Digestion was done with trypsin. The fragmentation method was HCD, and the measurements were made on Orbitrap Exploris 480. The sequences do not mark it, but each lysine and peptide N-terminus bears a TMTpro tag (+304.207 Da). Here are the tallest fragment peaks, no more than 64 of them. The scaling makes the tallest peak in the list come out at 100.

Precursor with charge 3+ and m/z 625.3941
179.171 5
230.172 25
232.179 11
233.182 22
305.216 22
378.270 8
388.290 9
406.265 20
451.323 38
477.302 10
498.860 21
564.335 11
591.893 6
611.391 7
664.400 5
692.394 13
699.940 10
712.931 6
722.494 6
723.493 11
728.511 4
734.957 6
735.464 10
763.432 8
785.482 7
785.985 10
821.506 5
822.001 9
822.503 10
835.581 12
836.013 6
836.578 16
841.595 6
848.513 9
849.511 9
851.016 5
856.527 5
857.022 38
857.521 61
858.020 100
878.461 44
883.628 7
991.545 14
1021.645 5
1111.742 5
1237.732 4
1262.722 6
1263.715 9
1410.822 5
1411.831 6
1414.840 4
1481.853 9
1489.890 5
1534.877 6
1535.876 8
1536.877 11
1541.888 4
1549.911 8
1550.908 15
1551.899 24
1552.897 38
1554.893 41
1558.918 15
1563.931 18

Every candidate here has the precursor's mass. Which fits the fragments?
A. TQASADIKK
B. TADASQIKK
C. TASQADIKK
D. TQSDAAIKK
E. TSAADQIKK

Select C (TASQADIKK).

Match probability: 0.99
Peak identities: y(1) 451.32 | y(2) 883.63 | y(3) 2+ 498.86 | y(4) 1111.74 | y(5) 2+ 591.89 | y(8) 2+ 734.96 | b(1) 406.27 | b(2) 477.30 | b(3) 564.34 | b(4) 692.39 | b(5) 763.43 | b(6) 878.46 | b(7) 991.55 | a(1) 378.27 | a(4) 664.40 | cleaved tag 305.22 | y(8) 2+ isotope 735.46